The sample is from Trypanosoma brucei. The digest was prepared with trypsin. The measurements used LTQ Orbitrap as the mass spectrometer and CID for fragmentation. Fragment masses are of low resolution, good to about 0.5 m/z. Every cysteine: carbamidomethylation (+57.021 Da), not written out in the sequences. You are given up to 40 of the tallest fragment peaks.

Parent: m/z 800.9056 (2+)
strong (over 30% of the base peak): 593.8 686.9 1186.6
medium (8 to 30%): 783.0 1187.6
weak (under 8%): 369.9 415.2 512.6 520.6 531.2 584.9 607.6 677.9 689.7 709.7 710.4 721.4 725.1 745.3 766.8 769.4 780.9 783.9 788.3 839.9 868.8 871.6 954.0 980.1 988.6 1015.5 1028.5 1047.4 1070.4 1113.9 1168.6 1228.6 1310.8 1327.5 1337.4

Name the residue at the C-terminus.
Arginine (R)

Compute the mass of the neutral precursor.
1599.797 Da = 2 × (m/z − 1.00728).

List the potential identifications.
DIWPTNDEVSAVVR
Probability: 0.99

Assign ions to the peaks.
b3: 415.2
y5: 531.2
y11^2+: 593.8
y12^2+: 686.9
b6-17: 710.4
y9: 988.6
b9: 1070.4
y11-18: 1168.6
y11: 1186.6
y11 M+1: 1187.6
b11: 1228.6
b12: 1327.5

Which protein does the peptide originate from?
Aconitate hydratase (Tb10.61.2880, Q388J9), residues 592 to 605.

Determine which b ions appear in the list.
b3, b9, b11 and b12.

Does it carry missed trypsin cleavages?
No missed cleavages.